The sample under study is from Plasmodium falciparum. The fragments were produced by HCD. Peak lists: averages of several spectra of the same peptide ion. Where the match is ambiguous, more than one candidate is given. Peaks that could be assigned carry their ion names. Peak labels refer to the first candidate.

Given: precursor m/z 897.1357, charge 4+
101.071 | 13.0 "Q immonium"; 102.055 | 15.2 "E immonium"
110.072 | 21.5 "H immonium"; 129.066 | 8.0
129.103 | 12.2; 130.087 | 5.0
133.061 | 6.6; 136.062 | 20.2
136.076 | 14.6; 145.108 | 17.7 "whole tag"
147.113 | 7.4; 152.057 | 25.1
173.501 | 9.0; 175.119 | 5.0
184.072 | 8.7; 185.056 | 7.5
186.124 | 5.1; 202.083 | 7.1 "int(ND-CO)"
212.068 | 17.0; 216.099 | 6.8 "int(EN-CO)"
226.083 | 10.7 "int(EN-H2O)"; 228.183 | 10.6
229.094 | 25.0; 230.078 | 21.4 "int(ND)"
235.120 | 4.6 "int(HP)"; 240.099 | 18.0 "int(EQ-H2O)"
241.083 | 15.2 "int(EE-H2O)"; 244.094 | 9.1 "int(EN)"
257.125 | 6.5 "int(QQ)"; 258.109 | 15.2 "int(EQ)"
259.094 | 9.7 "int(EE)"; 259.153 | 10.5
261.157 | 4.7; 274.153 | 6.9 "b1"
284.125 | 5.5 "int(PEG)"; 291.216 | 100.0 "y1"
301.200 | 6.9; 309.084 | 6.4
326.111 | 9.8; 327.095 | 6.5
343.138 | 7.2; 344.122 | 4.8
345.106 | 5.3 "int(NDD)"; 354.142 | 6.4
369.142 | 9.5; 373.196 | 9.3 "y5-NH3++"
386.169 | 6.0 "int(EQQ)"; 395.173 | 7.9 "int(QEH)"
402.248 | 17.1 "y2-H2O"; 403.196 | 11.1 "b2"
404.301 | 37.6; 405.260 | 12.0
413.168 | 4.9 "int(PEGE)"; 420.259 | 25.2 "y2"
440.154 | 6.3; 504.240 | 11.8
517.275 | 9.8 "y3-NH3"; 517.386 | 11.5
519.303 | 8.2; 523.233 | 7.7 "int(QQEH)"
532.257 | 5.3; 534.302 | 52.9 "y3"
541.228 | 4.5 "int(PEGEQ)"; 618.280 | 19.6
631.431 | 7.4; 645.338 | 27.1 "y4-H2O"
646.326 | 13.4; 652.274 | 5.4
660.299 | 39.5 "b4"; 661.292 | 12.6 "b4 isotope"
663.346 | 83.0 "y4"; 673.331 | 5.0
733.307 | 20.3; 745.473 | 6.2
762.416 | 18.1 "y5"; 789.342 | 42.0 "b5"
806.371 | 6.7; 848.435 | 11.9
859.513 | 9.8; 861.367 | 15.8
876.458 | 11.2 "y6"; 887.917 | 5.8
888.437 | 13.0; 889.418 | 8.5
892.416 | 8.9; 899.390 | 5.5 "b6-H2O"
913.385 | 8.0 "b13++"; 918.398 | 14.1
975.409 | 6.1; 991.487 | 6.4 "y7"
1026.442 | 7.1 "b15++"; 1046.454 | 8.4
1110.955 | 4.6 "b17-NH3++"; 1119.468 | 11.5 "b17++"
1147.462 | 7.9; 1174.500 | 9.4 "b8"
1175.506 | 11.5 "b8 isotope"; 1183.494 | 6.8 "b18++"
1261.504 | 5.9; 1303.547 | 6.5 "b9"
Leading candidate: (+144.10)-EEQEEQQEEQQEHPEGEQNDDNVENEK(+144.10)
Estimated probability: 0.99
Monoisotopic mass: 3584.5139 Da
Backbone bonds with an ion: 17 of 26
Residues whose order the peaks leave open: Q3-E4, Q6-E8, Q10-H13, P14-E15, G16-E17, N19-D20